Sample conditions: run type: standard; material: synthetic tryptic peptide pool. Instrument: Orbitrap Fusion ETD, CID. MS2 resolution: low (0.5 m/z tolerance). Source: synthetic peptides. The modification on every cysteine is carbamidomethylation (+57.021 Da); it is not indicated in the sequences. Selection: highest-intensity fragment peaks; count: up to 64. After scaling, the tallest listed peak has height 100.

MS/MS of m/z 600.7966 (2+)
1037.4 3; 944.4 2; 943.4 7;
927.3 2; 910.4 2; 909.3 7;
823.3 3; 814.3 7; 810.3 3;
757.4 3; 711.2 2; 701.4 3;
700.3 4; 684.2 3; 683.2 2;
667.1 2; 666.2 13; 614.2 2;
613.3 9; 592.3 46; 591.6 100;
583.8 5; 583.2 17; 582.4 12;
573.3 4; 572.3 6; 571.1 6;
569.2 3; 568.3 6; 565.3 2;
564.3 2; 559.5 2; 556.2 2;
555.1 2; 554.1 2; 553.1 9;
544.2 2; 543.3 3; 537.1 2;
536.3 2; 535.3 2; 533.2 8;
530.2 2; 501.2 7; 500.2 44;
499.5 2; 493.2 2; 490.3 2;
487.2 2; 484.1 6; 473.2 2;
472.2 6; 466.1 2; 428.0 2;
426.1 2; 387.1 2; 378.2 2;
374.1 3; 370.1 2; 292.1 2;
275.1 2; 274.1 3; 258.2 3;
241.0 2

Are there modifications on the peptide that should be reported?
No reportable modification.

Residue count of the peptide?
11 residues.

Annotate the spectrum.
274.1 -> y2 +VR | 500.2 -> y4 +PE | 613.3 -> y5 +L | 700.3 -> y6 +S | 757.4 -> y7 +G | 814.3 -> y8 +G | 943.4 -> y9 +E | 472.2 -> y9++ | 258.2 -> b2 +QE | 927.3 -> b9 | 426.1 -> b4-H2O | 484.1 -> b5-NH3 | 571.1 -> b6-NH3 | 684.2 -> b7-NH3 | 909.3 -> b9-H2O | 591.6 -> parent-H2O++ | 614.2 -> y5 isotope | 944.4 -> y9 isotope

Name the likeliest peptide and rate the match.
#1 QEEGGSLPEVR (very high)

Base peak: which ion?
Assignment for m/z 591.6: parent-H2O++, i.e. the whole peptide after loss of water.

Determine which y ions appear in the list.
y2, y4, y5, y6, y7, y8 and y9.